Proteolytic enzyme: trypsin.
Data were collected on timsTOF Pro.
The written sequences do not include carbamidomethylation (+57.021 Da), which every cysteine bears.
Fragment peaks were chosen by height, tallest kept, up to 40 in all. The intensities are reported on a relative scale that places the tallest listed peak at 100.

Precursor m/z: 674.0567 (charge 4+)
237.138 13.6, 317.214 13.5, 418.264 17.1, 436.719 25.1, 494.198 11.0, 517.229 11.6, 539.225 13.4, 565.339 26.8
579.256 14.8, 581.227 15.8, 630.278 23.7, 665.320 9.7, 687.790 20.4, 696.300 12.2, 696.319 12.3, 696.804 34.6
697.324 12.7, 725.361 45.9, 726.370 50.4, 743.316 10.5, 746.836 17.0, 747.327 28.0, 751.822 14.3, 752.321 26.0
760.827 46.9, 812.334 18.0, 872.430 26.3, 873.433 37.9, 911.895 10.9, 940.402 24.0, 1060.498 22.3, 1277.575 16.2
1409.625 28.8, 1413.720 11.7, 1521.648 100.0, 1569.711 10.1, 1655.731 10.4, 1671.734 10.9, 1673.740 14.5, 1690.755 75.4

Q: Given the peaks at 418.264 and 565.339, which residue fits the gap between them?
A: The distance between the peaks is 147.075, which fits the residue mass of phenylalanine (F), 147.068.

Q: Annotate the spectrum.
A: 317.214 is y3 +GLK, 418.264 is y4 +T, 565.339 is y5 +F, 725.361 is y6 +C, 872.430 is y7 +F, 436.719 is y7^2, 1060.498 is y9 +GM, 812.334 is b7, 940.402 is b8 +Q, 539.225 is b9^2 +H, 1277.575 is b11 +VT, 696.804 is b12^2 +D, 760.827 is b13^2 +Q, 1690.755 is b15 +IG, 494.198 is b5-H2O, 630.278 is b11-H2O^2, 687.790 is b12-H2O^2, 751.822 is b13-H2O^2, 752.321 is b13-NH3^2, 1673.740 is b15-NH3

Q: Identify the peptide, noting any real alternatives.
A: EGSTHNWQHVTDQIGMFCFTGLK (99%)